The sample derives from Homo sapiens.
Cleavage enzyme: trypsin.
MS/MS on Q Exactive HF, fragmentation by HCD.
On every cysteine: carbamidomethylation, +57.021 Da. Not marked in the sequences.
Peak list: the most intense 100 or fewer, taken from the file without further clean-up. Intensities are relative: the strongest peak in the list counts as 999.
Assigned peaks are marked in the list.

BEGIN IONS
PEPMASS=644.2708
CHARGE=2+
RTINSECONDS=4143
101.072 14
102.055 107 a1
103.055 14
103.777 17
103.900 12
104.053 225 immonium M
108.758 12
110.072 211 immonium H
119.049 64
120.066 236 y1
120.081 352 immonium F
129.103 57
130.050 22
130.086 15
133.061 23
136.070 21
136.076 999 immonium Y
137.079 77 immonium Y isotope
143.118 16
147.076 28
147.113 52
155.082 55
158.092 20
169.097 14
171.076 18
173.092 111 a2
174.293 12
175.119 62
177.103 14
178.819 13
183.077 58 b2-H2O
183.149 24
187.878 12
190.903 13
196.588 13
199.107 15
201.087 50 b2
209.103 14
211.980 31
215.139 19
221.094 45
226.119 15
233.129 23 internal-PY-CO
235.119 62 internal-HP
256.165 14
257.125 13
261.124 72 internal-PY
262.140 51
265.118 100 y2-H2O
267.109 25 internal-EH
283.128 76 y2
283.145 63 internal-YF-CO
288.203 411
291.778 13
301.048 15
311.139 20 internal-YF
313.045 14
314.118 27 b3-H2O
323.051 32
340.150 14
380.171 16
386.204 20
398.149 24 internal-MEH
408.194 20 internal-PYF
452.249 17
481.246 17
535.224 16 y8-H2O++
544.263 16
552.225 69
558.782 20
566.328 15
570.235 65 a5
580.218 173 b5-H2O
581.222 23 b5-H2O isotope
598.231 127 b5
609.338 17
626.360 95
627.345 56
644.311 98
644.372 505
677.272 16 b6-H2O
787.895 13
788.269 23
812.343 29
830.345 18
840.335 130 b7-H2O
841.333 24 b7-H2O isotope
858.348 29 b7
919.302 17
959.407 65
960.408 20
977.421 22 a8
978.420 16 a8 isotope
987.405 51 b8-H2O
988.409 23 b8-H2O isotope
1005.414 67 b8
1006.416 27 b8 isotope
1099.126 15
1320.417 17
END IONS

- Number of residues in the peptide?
  10 residues in total.

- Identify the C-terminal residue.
  It is threonine (T).

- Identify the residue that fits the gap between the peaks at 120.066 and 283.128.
  The interval measures 163.062 and matches tyrosine (Y), residue mass 163.063.

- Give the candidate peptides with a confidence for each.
  EAMEHPYFYT - firm

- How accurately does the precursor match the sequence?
  The expected m/z is 644.2712, making the error -0.6 ppm.

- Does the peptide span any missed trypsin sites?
  No site was missed.